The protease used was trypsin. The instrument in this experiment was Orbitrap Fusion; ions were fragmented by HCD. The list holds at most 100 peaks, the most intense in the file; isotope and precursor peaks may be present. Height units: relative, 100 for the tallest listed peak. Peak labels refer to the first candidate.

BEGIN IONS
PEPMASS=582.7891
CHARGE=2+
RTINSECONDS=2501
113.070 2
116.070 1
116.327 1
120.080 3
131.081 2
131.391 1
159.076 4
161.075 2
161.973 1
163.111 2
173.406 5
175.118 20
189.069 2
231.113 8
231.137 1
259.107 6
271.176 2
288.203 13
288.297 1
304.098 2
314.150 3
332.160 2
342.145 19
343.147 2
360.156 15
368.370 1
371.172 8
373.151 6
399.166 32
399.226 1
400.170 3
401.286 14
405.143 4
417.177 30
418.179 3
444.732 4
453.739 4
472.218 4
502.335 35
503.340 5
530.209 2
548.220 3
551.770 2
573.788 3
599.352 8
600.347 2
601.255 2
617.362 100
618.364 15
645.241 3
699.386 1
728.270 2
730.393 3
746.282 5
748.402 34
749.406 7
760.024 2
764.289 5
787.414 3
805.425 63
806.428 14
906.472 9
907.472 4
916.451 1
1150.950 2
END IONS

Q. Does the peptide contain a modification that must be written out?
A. Yes. To report: cyclisation to pyroglutamate on the N-terminus.

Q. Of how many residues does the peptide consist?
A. Peptide length = 10 residues.

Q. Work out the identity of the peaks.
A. 175.118: y1 +R, 288.203: y2 +I, 401.286: y3 +L, 502.335: y4 +T, 617.362: y5 +D, 748.402: y6 +M, 805.425: y7 +G, 906.472: y8 +T, 453.739: y8++, 259.107: b2 +[Gln->pyro-Glu]-QF, 360.156: b3 +T, 417.177: b4 +G, 548.220: b5 +M, 764.289: b7 +DT, 271.176: y2-NH3, 599.352: y5-H2O, 730.393: y6-H2O, 787.414: y7-H2O, 444.732: y8-H2O++, 342.145: b3-H2O, 399.166: b4-H2O, 530.209: b5-H2O, 746.282: b7-H2O, 231.113: a2, 332.160: a3, 573.788: precursor-H2O++, 131.081: internal TG-CO, 159.076: internal TG, 161.075: internal GM-CO, 189.069: internal GM, 304.098: internal GMD, 405.143: internal TGMD, 120.080: imm. F, 343.147: b3-H2O 13C, 400.170: b4-H2O 13C, 418.179: b4 13C, 503.340: y4 13C, 618.364: y5 13C, 749.406: y6 13C, 806.428: y7 13C, 907.472: y8 13C

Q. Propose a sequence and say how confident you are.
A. [Gln->pyro-Glu]-QFTGMDTLIR
Confidence in the match: 99%